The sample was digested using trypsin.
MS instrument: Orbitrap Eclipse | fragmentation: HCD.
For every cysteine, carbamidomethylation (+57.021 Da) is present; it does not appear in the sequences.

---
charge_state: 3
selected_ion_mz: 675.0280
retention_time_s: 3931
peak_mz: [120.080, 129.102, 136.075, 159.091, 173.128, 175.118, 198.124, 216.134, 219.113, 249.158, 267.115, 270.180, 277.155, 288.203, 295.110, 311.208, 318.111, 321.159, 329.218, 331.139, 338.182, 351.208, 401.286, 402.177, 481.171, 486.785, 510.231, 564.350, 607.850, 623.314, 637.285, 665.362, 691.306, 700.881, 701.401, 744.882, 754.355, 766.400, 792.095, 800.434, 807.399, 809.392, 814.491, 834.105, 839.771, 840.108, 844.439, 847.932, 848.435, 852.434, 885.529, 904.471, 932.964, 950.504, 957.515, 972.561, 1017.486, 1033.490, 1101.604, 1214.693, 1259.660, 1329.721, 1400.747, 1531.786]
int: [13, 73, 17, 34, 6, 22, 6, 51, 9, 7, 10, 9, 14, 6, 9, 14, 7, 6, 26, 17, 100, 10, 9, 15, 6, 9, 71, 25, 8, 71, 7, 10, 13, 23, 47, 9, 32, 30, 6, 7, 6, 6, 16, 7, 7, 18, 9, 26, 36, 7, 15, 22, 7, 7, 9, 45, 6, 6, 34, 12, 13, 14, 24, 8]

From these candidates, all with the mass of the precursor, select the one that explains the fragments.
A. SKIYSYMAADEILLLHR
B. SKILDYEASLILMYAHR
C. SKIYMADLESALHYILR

Choice C, SKIYMADLESALHYILR. Ion matches (b and y): 7 for A, 5 for B and 25 for C.

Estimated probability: 99%
Peak annotations:
* 136.08 = immonium Y
* 175.12 = y1
* 198.12 = b2-18
* 216.13 = b2
* 249.16 = int(IY-28)
* 267.12 = int(YM-28)
* 277.16 = int(IY)
* 288.20 = y2
* 295.11 = int(YM)
* 311.21 = b3-18
* 318.11 = int(MAD)
* 329.22 = b3
* 351.21 = y5^2
* 401.29 = y3
* 481.17 = int(YMAD)
* 486.79 = y8^2
* 564.35 = y4
* 607.85 = y10^2
* 623.31 = b5
* 665.36 = y11^2
* 700.88 = y12^2
* 701.40 = y5
* 766.40 = y13^2
* 809.39 = b7
* 814.49 = y6
* 847.93 = y14^2
* 848.44 = y14^2 M+1
* 885.53 = y7
* 904.47 = y15^2
* 972.56 = y8
* 1033.49 = b9-18
* 1101.60 = y9
* 1214.69 = y10
* 1329.72 = y11
* 1400.75 = y12
* 1531.79 = y13
Another precursor seems to contribute: SGWALNMKELKLLQTIGKGEFGDVMLGDYR (5+, m/z 674.75): b3 331.14, y2 338.18, b4 402.18, y4 510.23, y6 754.36, b9 1017.49